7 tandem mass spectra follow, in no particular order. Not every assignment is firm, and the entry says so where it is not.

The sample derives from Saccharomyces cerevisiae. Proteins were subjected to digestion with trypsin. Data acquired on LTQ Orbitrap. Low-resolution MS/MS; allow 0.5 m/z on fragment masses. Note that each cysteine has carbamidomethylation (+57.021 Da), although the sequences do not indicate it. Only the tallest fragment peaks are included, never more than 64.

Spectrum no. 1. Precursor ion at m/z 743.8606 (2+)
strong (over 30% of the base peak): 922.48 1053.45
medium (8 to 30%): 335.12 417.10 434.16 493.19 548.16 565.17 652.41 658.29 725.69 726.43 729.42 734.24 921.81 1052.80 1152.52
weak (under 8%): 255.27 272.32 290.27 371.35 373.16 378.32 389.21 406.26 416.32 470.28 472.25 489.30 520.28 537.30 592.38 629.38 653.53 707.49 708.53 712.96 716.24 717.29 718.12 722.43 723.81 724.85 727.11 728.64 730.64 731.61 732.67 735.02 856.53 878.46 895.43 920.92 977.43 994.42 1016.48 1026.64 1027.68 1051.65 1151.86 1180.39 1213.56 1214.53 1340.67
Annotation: 922.48: y8; 1053.45: y9 +M; 1152.52: y10 +V; 658.29: y11^2 +Y; 335.12: b3 +GNY; 434.16: b4 +V; 565.17: b5 +M; 417.10: b4-NH3; 548.16: b5-NH3; 406.26: a4; 537.30: a5
Shortlist:
#1 GNYVMPNLVDACK(+6.02) (0.60)

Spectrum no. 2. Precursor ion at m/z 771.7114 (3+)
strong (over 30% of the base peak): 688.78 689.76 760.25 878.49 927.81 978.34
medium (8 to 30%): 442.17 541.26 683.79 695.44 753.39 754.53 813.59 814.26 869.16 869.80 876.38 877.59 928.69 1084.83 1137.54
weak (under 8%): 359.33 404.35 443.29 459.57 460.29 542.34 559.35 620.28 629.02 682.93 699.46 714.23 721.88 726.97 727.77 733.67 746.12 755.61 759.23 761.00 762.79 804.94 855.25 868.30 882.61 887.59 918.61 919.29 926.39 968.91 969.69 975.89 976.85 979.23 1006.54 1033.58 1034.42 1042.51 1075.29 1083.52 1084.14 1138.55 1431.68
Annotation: 882.61: y8; 688.78: y12^2; 927.81: y16^2; 978.34: y17^2 +T; 695.44: y18^3 +Q; 460.29: b4; 559.35: b5 +V; 1075.29: b9; 1431.68: b12 +IQD; 869.16: y15-H2O^2; 442.17: b4-H2O; 541.26: b5-H2O; 813.59: y14^2 or b14^2; 443.29: b4-H2O+i; 542.34: b5-H2O+i
Shortlist:
#1 DDQTVESYHIQDGHSVHLVK(+6.02) (0.85)
Mass error: -0.2 ppm
Bonds covered: 7 of 19
Taxon: Saccharomyces cerevisiae

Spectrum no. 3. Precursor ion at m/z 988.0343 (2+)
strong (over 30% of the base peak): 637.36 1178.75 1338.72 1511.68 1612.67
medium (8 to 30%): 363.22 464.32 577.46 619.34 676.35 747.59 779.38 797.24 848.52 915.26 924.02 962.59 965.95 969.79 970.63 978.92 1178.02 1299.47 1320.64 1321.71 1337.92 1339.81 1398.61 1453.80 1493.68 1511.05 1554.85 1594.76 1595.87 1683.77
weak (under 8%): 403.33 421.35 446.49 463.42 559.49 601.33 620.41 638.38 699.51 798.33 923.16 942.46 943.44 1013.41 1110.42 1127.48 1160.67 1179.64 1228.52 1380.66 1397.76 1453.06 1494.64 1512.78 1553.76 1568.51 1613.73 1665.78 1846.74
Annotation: 363.22: y3 +PLK(+6.02); 464.32: y4 +T; 577.46: y5 +I; 676.35: y6 +V; 747.59: y7 +A; 848.52: y8 +T; 962.59: y9 +N; 1013.41: b8; 1127.48: b9 +N; 1228.52: b10 +T; 1299.47: b11 +A; 1398.61: b12 +V; 1511.68: b13 +I; 1612.67: b14 +T; 1110.42: b9-NH3; 1380.66: b12-H2O; 1493.68: b13-H2O; 1594.76: b14-H2O; 978.92: prec-H2O^2; 1512.78: b13+i; 1595.87: b14-H2O+i; 1613.73: b14+i
Shortlist:
#1 K(+6.02)YETDCPLNTAVITPLK(+6.02) (0.90)
Mass error: +0.3 ppm
Bonds covered: 7 of 16
Taxon: Saccharomyces cerevisiae

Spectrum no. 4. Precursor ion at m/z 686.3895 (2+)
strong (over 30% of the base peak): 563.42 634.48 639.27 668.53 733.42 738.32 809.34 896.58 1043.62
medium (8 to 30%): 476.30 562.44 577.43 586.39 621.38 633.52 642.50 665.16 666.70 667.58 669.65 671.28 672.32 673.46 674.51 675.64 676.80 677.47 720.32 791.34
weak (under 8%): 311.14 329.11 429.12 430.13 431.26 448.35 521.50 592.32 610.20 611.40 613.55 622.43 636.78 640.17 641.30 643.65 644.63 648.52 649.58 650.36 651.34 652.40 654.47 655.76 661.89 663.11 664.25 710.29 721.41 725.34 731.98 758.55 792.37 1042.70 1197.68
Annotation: 563.42: y5; 634.48: y6 +A; 733.42: y7 +V; 896.58: y8 +Y; 1043.62: y9 +F; 586.39: y10^2 +Q; 329.11: b3 +VTQ; 476.30: b4 +F; 639.27: b5 +Y; 738.32: b6 +V; 809.34: b7 +A; 577.43: y10-H2O^2; 311.14: b3-H2O; 621.38: b5-H2O; 720.32: b6-H2O; 791.34: b7-H2O; 611.40: a5; 677.47: prec-H2O^2; 640.17: b5+i
Shortlist:
#1 VTQFYVAPTALR(+6.02) (0.99)
Mass error: -0.7 ppm
Bonds covered: 6 of 11
Taxon: Saccharomyces cerevisiae

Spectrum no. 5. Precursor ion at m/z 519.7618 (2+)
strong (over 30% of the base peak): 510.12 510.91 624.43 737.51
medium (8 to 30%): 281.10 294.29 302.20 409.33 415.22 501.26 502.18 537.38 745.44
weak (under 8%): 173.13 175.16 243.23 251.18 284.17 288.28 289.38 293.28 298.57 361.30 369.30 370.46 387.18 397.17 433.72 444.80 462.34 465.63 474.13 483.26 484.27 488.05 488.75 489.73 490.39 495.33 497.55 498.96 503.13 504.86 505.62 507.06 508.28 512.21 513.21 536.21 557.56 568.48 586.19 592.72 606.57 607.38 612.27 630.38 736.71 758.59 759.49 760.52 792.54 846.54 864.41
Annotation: 294.29: y2 +LR(+6.02); 409.33: y3 +D; 537.38: y4 +Q; 624.43: y5 +S; 737.51: y6 +I; 369.30: y6^2; 462.34: y8^2 +GE; 173.13: b2 +DG; 302.20: b3 +E; 415.22: b4 +I; 502.18: b5 +S; 630.38: b6 +Q; 745.44: b7 +D; 284.17: b3-H2O; 397.17: b4-H2O; 510.91: prec-H2O^2; 503.13: b5+i
Shortlist:
#1 DGEISQDLR(+6.02) (0.99)
Mass error: +0.5 ppm
Bonds covered: 7 of 8
Taxon: Saccharomyces cerevisiae

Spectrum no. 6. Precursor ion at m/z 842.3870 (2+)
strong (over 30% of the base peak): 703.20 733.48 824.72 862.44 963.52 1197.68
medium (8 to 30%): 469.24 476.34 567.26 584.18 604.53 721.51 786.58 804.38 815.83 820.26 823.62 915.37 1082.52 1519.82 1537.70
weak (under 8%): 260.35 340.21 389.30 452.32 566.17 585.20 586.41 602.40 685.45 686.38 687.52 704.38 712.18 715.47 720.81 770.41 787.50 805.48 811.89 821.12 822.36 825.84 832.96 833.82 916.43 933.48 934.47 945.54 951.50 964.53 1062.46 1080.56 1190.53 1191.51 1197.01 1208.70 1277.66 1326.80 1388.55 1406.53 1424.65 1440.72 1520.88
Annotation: 1082.52: y9; 1197.68: y10 +D; 1326.80: y11 +E; 1440.72: y12 +N; 602.40: b5; 715.47: b6 +L; 945.54: b8 +TE; 951.50: y8-H2O; 476.34: y8-H2O^2; 1537.70: y13-NH3; 340.21: b3-H2O; 469.24: b4-H2O; 584.18: b5-H2O
Shortlist:
#1 ENNEDLTEEQSEIK(+6.02) (0.90)
Mass error: +1.0 ppm
Bonds covered: 6 of 13
Taxon: Saccharomyces cerevisiae

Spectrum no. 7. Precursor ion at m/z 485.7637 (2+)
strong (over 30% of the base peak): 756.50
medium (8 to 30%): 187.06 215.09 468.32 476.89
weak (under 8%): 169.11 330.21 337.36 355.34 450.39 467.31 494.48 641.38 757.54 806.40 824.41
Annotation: 641.38: y5; 756.50: y6 +D; 215.09: b2 +DV; 330.21: b3 +D; 187.06: a2; 476.89: prec-H2O^2; 757.54: y6+i
Shortlist:
#1 DVDFDLIK(+6.02) (0.80)